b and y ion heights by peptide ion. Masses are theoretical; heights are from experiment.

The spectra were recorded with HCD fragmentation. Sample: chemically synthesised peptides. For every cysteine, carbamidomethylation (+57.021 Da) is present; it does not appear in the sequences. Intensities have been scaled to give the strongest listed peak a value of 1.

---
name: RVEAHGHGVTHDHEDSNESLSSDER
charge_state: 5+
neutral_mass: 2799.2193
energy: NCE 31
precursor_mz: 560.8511
mz: [175.119, 304.162, 419.188, 422.712, 506.221, 559.921, 588.931, 593.253, 626.946, 669.960, 698.971, 706.337, 793.369, 1004.436]
ab: [0.05, 0.38, 0.13, 0.07, 0.29, 0.13, 0.15, 1.00, 0.52, 0.51, 0.36, 0.26, 0.08, 0.06]
ann: ["y1", "y2", "y3", "b8 2+", "y4", "b15 3+", "b16 3+", "y5", "b17 3+", "b18 3+", "b19 3+", "y6", "y7", "b18 2+"]

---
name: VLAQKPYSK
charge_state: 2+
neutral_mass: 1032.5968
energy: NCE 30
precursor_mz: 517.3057
mz: [147.113, 213.160, 234.145, 284.197, 444.253, 750.414, 800.466, 887.499]
ab: [0.65, 0.02, 0.93, 0.02, 0.04, 0.03, 1.00, 0.68]
ann: ["y1", "b2", "y2", "b3", "b8 2+", "y6", "b7", "b8"]

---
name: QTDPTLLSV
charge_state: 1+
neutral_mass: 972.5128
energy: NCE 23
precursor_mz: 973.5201
mz: [345.140, 543.241, 629.387, 656.325, 744.414, 769.409, 856.441]
ab: [0.02, 0.08, 0.31, 0.41, 0.09, 1.00, 0.28]
ann: ["b3", "b5", "y6", "b6", "y7", "b7", "b8"]

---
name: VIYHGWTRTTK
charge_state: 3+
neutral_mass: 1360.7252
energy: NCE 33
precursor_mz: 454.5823
mz: [147.113, 213.160, 248.160, 257.145, 303.682, 349.208, 396.722, 425.233, 493.762, 505.309, 513.282, 575.294, 606.357, 631.836, 792.436, 849.458, 986.517, 1149.580]
ab: [0.08, 0.12, 0.02, 0.01, 0.01, 0.02, 0.01, 0.11, 1.00, 0.03, 0.01, 0.43, 0.14, 0.14, 0.15, 0.91, 0.08, 0.01]
ann: ["y1", "b2", "y2", "b4 2+", "y5 2+", "y3", "y6 2+", "y7 2+", "y8 2+", "y4", "b4", "y9 2+", "y5", "y10 2+", "y6", "y7", "y8", "y9"]

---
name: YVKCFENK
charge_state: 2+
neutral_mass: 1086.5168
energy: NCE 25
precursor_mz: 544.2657
mz: [147.113, 261.156, 263.139, 390.198, 391.234, 413.200, 462.734, 471.213, 537.267, 551.265, 697.297, 825.392, 827.376, 924.461, 941.419]
ab: [0.12, 0.27, 0.30, 0.03, 0.02, 0.75, 0.27, 0.01, 0.10, 0.04, 0.48, 1.00, 0.20, 0.05, 0.08]
ann: ["y1", "y2", "b2", "y3", "b3", "y6 2+", "y7 2+", "b7 2+", "y4", "b4", "y5", "y6", "b6", "y7", "b7"]

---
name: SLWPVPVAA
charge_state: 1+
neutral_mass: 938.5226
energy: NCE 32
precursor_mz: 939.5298
mz: [161.092, 201.123, 260.160, 357.213, 387.203, 484.255, 553.334, 583.324, 680.377, 739.414]
ab: [0.03, 0.07, 0.03, 1.00, 0.21, 0.40, 0.14, 0.05, 0.01, 0.06]
ann: ["y2", "b2", "y3", "y4", "b3", "b4", "y6", "b5", "b6", "y7"]

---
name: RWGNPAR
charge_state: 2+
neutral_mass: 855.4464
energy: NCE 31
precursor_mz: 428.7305
mz: [175.119, 306.156, 343.209, 400.209, 514.252, 682.342, 700.353]
ab: [1.00, 0.07, 0.08, 0.06, 0.68, 0.33, 0.48]
ann: ["y1", "b5 2+", "y3", "b3", "b4", "b6", "y6"]

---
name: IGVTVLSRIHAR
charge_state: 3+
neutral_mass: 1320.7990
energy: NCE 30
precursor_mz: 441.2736
mz: [171.113, 175.119, 246.156, 270.181, 370.220, 426.762, 476.296, 496.299, 526.820, 576.354, 604.865]
ab: [0.06, 0.08, 0.01, 0.01, 0.02, 0.07, 0.10, 0.01, 0.39, 0.19, 1.00]
ann: ["b2", "y1", "y2", "b3", "y6 2+", "y7 2+", "y8 2+", "y4", "y9 2+", "y10 2+", "y11 2+"]

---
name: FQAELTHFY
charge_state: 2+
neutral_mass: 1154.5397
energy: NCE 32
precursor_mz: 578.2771
mz: [182.081, 276.134, 329.150, 347.171, 405.195, 414.206, 466.208, 476.214, 567.256, 680.340, 809.383, 827.405, 880.420, 1008.479]
ab: [0.06, 0.79, 0.15, 0.13, 0.05, 0.03, 0.47, 0.03, 0.25, 0.20, 0.20, 0.05, 1.00, 0.05]
ann: ["y1", "b2", "y2", "b3", "y6 2+", "b7 2+", "y3", "b4", "y4", "y5", "y6", "b7", "y7", "y8"]

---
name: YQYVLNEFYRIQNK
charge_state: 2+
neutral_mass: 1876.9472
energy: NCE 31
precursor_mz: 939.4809
mz: [261.156, 292.129, 389.214, 455.193, 502.298, 554.261, 606.312, 658.399, 662.854, 667.345, 688.835, 712.388, 781.388, 793.920, 821.463, 857.949, 866.428, 910.430, 968.531, 1057.499, 1097.574, 1211.617, 1324.701, 1376.663, 1423.769, 1489.747, 1586.833, 1617.806, 1731.849]
ab: [0.14, 1.00, 0.06, 0.58, 0.05, 0.15, 0.02, 0.12, 0.07, 0.03, 0.01, 0.09, 0.01, 0.23, 0.14, 0.07, 0.01, 0.03, 0.21, 0.01, 0.15, 0.46, 0.53, 0.06, 0.23, 0.05, 0.27, 0.06, 0.02]
ann: ["y2", "b2", "y3", "b3", "y4", "b4", "y9 2+", "y5", "y10 2+", "b5", "b10 2+", "y11 2+", "b6", "y12 2+", "y6", "y13 2+", "b13 2+", "b7", "y7", "b8", "y8", "y9", "y10", "b10", "y11", "b11", "y12", "b12", "b13"]

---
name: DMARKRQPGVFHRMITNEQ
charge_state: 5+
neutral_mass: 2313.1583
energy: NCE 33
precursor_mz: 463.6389
mz: [147.076, 247.075, 296.161, 347.519, 379.708, 380.542, 443.737, 475.251, 492.264, 520.775, 527.284, 570.309, 570.965, 571.627, 608.659, 614.325, 642.342, 643.843, 666.359, 680.356, 690.038, 712.372, 723.370]
ab: [0.58, 0.02, 0.01, 0.01, 0.06, 0.03, 0.06, 0.08, 0.02, 0.10, 0.35, 0.25, 0.24, 0.10, 0.23, 0.04, 0.46, 0.11, 0.11, 1.00, 0.07, 0.03, 0.05]
ann: ["y1", "b2", "b7 3+", "b9 3+", "b6 2+", "b10 3+", "b7 2+", "b12 3+", "b8 2+", "b9 2+", "b13 3+", "b10 2+", "b14 3+", "y14 3+", "b15 3+", "y15 3+", "b16 3+", "b11 2+", "y16 3+", "b17 3+", "y17 3+", "b12 2+", "b18 3+"]

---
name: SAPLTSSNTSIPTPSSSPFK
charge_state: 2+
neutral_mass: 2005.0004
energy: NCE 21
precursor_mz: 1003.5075
mz: [369.213, 391.234, 470.261, 478.266, 557.293, 565.298, 749.383, 758.368, 819.404, 850.430, 859.416, 924.473, 946.448, 947.483, 1059.532, 1060.567, 1147.599, 1248.647, 1257.632, 1362.690, 1449.722, 1536.754, 1615.781, 1637.802]
ab: [0.03, 0.08, 0.05, 0.02, 0.03, 0.03, 0.19, 0.02, 0.04, 0.03, 0.06, 1.00, 0.05, 0.95, 0.31, 0.13, 0.09, 0.04, 0.07, 0.05, 0.07, 0.11, 0.03, 0.06]
ann: ["b4", "y3", "b5", "y4", "b6", "y5", "y7", "b8", "y16 2+", "y8", "b9", "y18 2+", "b10", "y9", "b11", "y10", "y11", "y12", "b13", "y13", "y14", "y15", "b17", "y16"]

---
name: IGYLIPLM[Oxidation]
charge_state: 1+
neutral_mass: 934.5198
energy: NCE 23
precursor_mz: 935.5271
mz: [166.053, 279.137, 334.176, 376.190, 447.260, 489.274, 560.344, 602.358, 657.397, 765.422, 770.481, 822.443]
ab: [0.01, 0.01, 0.02, 1.00, 0.13, 0.05, 0.15, 0.01, 0.02, 0.01, 0.03, 0.01]
ann: ["y1", "y2", "b3", "y3", "b4", "y4", "b5", "y5", "b6", "y6", "b7", "y7"]